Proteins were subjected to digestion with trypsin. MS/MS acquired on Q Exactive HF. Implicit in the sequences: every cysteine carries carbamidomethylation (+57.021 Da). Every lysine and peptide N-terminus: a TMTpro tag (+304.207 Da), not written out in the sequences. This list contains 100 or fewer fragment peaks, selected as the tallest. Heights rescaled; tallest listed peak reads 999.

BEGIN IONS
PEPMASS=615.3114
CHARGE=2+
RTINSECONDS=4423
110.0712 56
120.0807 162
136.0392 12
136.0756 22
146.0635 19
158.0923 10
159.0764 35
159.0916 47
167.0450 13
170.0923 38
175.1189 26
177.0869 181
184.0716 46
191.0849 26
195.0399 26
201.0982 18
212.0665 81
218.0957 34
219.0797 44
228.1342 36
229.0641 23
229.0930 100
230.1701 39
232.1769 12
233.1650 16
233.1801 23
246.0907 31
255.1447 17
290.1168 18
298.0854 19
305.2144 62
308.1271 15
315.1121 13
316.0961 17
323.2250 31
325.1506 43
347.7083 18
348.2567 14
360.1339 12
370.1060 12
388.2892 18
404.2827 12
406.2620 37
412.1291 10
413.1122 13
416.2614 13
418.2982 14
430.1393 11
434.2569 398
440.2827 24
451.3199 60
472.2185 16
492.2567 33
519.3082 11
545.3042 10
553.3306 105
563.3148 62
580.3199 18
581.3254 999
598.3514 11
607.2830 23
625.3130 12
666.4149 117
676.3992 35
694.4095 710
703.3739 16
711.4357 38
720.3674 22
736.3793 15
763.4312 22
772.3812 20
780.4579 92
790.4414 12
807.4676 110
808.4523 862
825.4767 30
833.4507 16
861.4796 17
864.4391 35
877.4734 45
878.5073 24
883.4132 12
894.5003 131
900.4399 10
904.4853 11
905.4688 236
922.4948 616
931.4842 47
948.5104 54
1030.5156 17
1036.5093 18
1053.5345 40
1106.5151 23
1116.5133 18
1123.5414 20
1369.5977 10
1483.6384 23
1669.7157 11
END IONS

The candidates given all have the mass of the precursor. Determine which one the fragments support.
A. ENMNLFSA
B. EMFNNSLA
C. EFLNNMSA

Answer: C, EFLNNMSA.

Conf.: 0.99
Peak labels: 120.08 (F immonium), 159.08 (y2-18), 177.09 (y2), 191.08 (internal-MS-28), 201.10 (internal-NN-28), 218.10 (internal-NM-28), 219.08 (internal-MS), 228.13 (internal-LN), 229.09 (internal-NN), 246.09 (internal-NM), 290.12 (y3-18), 305.21 (tag ion), 308.13 (y3), 360.13 (internal-NNM), 406.26 (a1), 434.26 (b1), 553.33 (a2), 563.31 (b2-18), 581.33 (b2), 666.41 (a3), 676.40 (b3-18), 694.41 (b3), 780.46 (a4), 790.44 (b4-18), 808.45 (b4), 894.50 (a5), 904.49 (b5-18), 905.47 (b5-17), 922.49 (b5), 1036.51 (b6-17), 1053.53 (b6), 1123.54 (b7-17)